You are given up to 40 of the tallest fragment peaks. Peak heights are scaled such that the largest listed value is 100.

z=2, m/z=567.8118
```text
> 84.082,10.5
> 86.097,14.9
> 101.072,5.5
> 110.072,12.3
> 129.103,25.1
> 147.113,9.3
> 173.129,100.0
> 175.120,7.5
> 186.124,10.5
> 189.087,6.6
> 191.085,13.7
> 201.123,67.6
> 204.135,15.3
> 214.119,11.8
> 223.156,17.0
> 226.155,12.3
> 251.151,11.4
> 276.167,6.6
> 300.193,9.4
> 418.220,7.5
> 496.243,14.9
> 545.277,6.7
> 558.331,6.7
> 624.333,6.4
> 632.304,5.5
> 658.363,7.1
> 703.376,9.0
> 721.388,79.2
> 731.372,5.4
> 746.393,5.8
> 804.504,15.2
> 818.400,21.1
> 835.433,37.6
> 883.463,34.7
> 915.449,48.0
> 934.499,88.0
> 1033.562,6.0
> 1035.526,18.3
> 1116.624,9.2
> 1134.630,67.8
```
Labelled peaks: {"147.113": "y1", "204.135": "y2", "496.243": "y4", "624.333": "y5", "721.388": "y6", "835.433": "y7", "418.220": "y7^2", "934.499": "y8", "1033.562": "y9", "201.123": "b2", "300.193": "b3", "129.103": "y1-18", "186.124": "y2-18", "703.376": "y6-18", "818.400": "y7-17", "173.129": "a2", "214.119": "int. VN", "226.155": "int. PK", "84.082": "K-17 immonium"}
Ranked matches:
  TVVNPKYEGK (secure)
Modifications: none; Molecular formula: C51H83N13O16; Precursor mass error: +0.9 ppm; Matched intensity: 62%; Cleavages seen: 8 of 9; From protein: Integrin beta-1 (ITGB1, P05556); Taxon: Homo sapiens; Residues the ladder does not order: Y7-E8

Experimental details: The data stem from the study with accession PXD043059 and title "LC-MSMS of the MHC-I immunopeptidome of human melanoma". The sample analysed here came from Homo sapiens. Experimental condition: extract: MHC class I immunoprecipitated peptides. Protease: none. Source instrument: orbitrap.